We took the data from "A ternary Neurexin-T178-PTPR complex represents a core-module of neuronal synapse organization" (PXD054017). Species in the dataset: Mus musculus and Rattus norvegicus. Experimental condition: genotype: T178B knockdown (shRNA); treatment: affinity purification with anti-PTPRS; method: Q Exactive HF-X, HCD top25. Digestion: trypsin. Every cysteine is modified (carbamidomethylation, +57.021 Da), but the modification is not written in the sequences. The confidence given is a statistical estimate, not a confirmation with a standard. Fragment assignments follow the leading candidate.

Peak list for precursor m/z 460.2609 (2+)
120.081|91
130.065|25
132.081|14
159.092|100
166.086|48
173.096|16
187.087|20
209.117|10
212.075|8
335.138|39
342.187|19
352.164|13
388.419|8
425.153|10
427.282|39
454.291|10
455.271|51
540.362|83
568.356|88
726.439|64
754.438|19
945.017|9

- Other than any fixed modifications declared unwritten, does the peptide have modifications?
  Nope.

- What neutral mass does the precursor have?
  Mass (neutral) 918.507 Da, computed as (m/z − 1.00728) × 2.

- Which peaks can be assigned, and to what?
  166.086: y1 +F
352.164: y2 +W
342.187: b3 +RGQ
455.271: b4 +I
568.356: b5 +L
754.438: b6 +W
540.362: a5
726.439: a6
120.081: immonium F
159.092: immonium W

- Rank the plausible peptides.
  RGQILWF
Match confidence: 95%